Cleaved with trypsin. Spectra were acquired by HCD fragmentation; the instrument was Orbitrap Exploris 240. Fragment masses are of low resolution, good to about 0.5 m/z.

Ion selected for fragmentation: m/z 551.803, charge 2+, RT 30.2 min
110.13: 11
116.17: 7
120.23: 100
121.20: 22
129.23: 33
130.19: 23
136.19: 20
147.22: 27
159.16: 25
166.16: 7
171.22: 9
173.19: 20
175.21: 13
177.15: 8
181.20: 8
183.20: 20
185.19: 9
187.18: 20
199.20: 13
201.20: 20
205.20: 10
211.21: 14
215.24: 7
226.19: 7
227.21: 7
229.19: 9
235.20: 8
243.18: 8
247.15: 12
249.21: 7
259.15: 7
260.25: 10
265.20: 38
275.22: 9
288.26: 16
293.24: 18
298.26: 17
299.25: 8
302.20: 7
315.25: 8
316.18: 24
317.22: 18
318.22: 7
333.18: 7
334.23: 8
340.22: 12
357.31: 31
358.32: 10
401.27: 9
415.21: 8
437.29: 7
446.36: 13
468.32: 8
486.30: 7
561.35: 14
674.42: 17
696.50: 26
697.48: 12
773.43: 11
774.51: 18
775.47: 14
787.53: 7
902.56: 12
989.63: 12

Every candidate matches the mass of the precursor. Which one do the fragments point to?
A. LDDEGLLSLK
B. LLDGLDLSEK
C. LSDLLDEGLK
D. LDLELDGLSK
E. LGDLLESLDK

LSDLLDEGLK, labeled C. A count of matched b and y ions gives 6 for A, 3 for B, 11 for C, 5 for D and 3 for E.

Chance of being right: 0.99
Identified fragments: 129.23 [y1-H2O]; 147.22 [y1]; 316.18 [b3]; 183.20 [b2-H2O]; 201.20 [b2]; 173.19 [a2]; 317.22 [y3]; 674.42 [y6]; 298.26 [b3-H2O]; 288.26 [a3]; 561.35 [y5]; 446.36 [y4]; 902.56 [y8]; 989.63 [y9]; 260.25 [y2]; 401.27 [a4]; 243.18 [y2-NH3]; 787.53 [y7]; 486.30 [y9-H2O 2+]